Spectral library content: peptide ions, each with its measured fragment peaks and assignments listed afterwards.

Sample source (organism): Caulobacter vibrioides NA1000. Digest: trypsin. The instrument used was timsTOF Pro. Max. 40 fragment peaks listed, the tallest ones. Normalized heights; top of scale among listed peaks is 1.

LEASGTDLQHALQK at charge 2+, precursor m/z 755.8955
	243.132 (0.07) "b2"
	275.172 (0.02) "y2"
	365.191 (0.01)
	388.257 (0.04) "y3"
	432.175 (0.01)
	438.857 (0.01)
	459.293 (0.05) "y4"
	540.268 (0.04)
	553.258 (0.02) "b11-H2O++"
	555.801 (0.05) "y10++"
	590.310 (0.02) "y11-H2O++"
	596.346 (0.13) "y5"
	599.309 (0.04) "y11++"
	626.329 (0.03) "y12-NH3++"
	636.836 (0.02)
	637.067 (0.02)
	652.309 (0.02)
	673.837 (0.02) "b13-H2O++"
	674.301 (0.03) "b7"
	699.355 (0.04) "y13++"
	707.381 (0.02) "y6-NH3"
	724.407 (0.02) "y6"
	725.407 (0.02)
	747.385 (0.05) "prec-NH3++"
	758.408 (0.02)
	787.389 (0.03) "b8"
	792.368 (0.03)
	836.419 (0.03)
	837.499 (0.03) "y7"
	952.514 (0.02) "y8"
	995.486 (0.02)
	1052.498 (0.02) "b10"
	1053.566 (0.05) "y9"
	1110.581 (0.09) "y10"
	1123.527 (0.03) "b11"
	1197.624 (0.09) "y11"
	1268.655 (0.34) "y12"
	1379.694 (0.05) "y13-H2O"
	1494.777 (0.03)
	1510.783 (1.00) "prec"
Certainty: 99%

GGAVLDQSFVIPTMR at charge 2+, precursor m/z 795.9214
	240.131 (0.05)
	268.160 (0.03)
	285.153 (0.22) "b4"
	301.110 (0.08)
	370.243 (0.09) "a5"
	398.239 (0.15) "b5"
	504.238 (0.04)
	504.259 (1.00) "y4"
	513.263 (0.13) "b6"
	529.232 (0.04)
	589.868 (0.03)
	617.344 (0.23) "y5"
	618.338 (0.06)
	623.320 (0.04) "b7-H2O"
	624.295 (0.05) "b7-NH3"
	642.341 (0.04)
	653.846 (0.03) "y11++"
	689.362 (0.05)
	690.340 (0.03)
	701.357 (0.03)
	715.368 (0.04)
	716.413 (0.19) "y6"
	728.355 (0.13) "b8"
	747.350 (0.03)
	863.484 (0.12) "y7"
	876.411 (0.04)
	902.492 (0.05)
	950.503 (0.27) "y8"
	956.491 (0.03) "b10-H2O"
	974.484 (0.12) "b10"
	990.525 (0.04)
	1059.569 (0.09)
	1078.580 (0.08) "y9"
	1080.574 (0.04)
	1087.574 (0.20) "b11"
	1172.570 (0.06)
	1193.599 (0.08) "y10"
	1196.612 (0.04)
	1308.680 (0.04)
	1591.770 (0.10)
Certainty: 99%

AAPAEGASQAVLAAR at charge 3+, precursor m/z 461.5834
	246.157 (0.07) "y2"
	248.110 (0.07)
	298.138 (0.21) "internal PAE"
	301.147 (0.08)
	301.155 (0.08)
	317.194 (0.33) "y3"
	355.161 (0.14) "internal PAEG"
	376.711 (0.06)
	395.224 (0.06)
	422.218 (0.08)
	426.202 (0.21) "internal PAEGA"
	427.198 (0.14)
	430.277 (1.00) "y4"
	478.194 (0.08)
	495.222 (0.07)
	512.244 (0.16)
	513.230 (0.16) "internal PAEGAS"
	514.227 (0.19)
	529.346 (0.66) "y5"
	530.267 (0.06)
	568.275 (0.15) "b7"
	583.273 (0.09)
	600.382 (0.79) "y6"
	601.311 (0.08)
	615.342 (0.11)
	624.276 (0.07)
	636.820 (0.08)
	637.330 (0.15)
	641.283 (0.20)
	663.353 (0.08)
	676.305 (0.10)
	680.345 (0.08)
	712.324 (0.07)
	783.363 (0.17) "b9"
	809.378 (0.10)
	816.472 (0.11)
	836.404 (0.07)
	868.499 (0.07) "y9-H2O"
	943.523 (0.08) "y10"
	1240.670 (0.14) "y13"
Certainty: 99%

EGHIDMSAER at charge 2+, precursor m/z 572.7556
	282.138 (0.06)
	282.149 (0.07)
	283.147 (0.07)
	324.136 (0.56)
	330.122 (0.08)
	348.165 (0.07)
	391.208 (0.09)
	419.205 (0.08) "b4-H2O"
	426.656 (0.07)
	437.196 (0.06)
	459.202 (0.08)
	469.665 (0.09)
	478.221 (0.06)
	481.092 (0.08)
	498.247 (0.06)
	502.185 (0.09)
	507.653 (0.07)
	508.237 (0.42) "y9++"
	537.282 (0.08)
	543.296 (0.08)
	550.261 (0.07)
	555.248 (0.08)
	556.242 (0.09)
	564.282 (0.09)
	564.297 (0.06)
	565.298 (0.09)
	593.271 (0.20) "y5"
	615.240 (0.06)
	620.274 (0.07)
	639.285 (0.11)
	708.299 (0.27) "y6"
	735.288 (0.20)
	792.318 (0.28)
	821.382 (0.36) "y7"
	842.346 (0.06)
	863.340 (0.15)
	958.438 (0.22) "y8"
	958.459 (0.36)
	1126.486 (1.00)
	1144.602 (0.26)
Certainty: 99%